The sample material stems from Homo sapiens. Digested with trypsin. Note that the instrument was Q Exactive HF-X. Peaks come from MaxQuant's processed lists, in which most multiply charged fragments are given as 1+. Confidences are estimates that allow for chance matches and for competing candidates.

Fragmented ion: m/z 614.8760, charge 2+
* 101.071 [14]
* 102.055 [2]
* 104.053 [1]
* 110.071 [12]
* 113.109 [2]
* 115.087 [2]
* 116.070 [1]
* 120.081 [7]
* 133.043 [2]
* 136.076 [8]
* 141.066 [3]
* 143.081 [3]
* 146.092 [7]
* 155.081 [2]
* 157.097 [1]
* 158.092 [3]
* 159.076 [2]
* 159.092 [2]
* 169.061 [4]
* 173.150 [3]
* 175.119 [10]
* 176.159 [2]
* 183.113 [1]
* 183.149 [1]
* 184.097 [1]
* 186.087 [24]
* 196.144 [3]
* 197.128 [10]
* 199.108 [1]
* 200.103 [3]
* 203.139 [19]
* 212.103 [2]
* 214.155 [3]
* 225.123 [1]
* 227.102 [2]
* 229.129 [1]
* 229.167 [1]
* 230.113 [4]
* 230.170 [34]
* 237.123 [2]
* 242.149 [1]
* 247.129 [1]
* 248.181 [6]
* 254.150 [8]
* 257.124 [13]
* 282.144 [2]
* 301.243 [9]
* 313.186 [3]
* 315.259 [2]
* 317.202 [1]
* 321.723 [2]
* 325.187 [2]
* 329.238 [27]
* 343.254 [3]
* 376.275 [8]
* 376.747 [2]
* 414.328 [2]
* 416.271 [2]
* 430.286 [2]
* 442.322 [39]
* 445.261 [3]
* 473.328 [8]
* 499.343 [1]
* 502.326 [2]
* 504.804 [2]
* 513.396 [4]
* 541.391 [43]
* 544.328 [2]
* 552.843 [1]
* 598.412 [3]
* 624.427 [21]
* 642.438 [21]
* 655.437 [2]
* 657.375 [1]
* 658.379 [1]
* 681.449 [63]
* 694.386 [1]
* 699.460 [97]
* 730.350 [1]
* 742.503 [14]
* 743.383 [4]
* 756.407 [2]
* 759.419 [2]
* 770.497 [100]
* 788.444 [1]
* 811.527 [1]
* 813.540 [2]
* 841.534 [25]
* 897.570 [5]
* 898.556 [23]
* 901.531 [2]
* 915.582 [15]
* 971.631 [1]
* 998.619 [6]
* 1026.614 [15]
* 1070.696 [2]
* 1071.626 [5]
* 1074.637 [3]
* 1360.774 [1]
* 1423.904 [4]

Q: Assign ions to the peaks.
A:
y2 +IA: 203.14
b1 +[TMT6plex]-V: 329.24
b2 +L: 442.32
b3 +V: 541.39
b4 +T: 642.44
b5 +G: 699.46
b6 +A: 770.50
b7 +A: 841.53
b8 +G: 898.56
b9 +Q: 1026.61
y3-H2O: 313.19
b4-H2O: 624.43
b5-H2O: 681.45
a1: 301.24
a2: 414.33
a3: 513.40
a6: 742.50
a7: 813.54
a9: 998.62
internal AA-CO: 115.09
internal TG-H2O: 141.07
internal AA: 143.08
internal GQ-CO: 158.09
internal TG: 159.08
internal GQ: 186.09
internal GAA: 200.10
internal TGA-H2O: 212.10
internal QI-CO: 214.16
internal TGA: 230.11
internal QI: 242.15
internal AGQ: 257.12
Q immonium: 101.07
tag ion: 230.17

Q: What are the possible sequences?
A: [TMT6plex]-VLVTGAAGQIA
Confidence in the match: confident, 99%

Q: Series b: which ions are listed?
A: b1, b2, b3, b4, b5, b6, b7, b8 and b9.